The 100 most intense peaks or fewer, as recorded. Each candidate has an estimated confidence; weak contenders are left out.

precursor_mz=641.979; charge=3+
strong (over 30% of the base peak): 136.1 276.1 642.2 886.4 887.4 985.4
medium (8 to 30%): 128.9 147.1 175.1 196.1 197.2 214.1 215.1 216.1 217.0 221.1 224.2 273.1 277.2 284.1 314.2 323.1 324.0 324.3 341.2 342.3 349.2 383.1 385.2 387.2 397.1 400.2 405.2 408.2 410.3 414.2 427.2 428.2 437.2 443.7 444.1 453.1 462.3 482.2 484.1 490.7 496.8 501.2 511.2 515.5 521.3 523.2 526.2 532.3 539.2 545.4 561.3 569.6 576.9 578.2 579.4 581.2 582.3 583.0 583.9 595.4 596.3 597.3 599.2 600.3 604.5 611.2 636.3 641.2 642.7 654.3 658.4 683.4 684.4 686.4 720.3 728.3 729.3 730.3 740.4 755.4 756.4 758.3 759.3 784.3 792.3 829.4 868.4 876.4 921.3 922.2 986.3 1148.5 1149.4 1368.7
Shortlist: {"QLVSQGYYVGTEHADTR": "confident, 99%"}
PTMs: none
Matched intensity: 40%
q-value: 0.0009
Protein match: Carboxysome assembly protein CcmM (Tery_3849, Q10XY3)
Taxon: Trichodesmium erythraeum
Specificity: one end was not made by the enzyme
Fragment assignments:
136.1 → immonium Y
175.1 → y1
196.1 → y3^2
214.1 → a2
276.1 → y2
341.2 → b3
400.2 → a4
428.2 → b4
443.7 → y8^2
462.3 → y4
539.2 → b5-NH3 or b10-H2O^2
581.2 → y5-H2O
599.2 → y5
600.3 → y5 isotope
636.3 → p-H2O^3
728.3 → y6
758.3 → b7-H2O or b14-H2O^2
792.3 → y14^2
829.4 → y7
886.4 → y8
887.4 → y8 isotope
985.4 → y9
986.3 → y9 isotope
1148.5 → y10
1149.4 → y10 isotope

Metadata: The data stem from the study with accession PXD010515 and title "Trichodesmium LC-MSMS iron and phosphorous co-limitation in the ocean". Sample origin: Trichodesmium erythraeum IMS101. The sample: strain: IMS101. Proteolysis was carried out with trypsin. Data acquired on Orbitrap Fusion. Expect fragment mass errors of up to 0.5 m/z.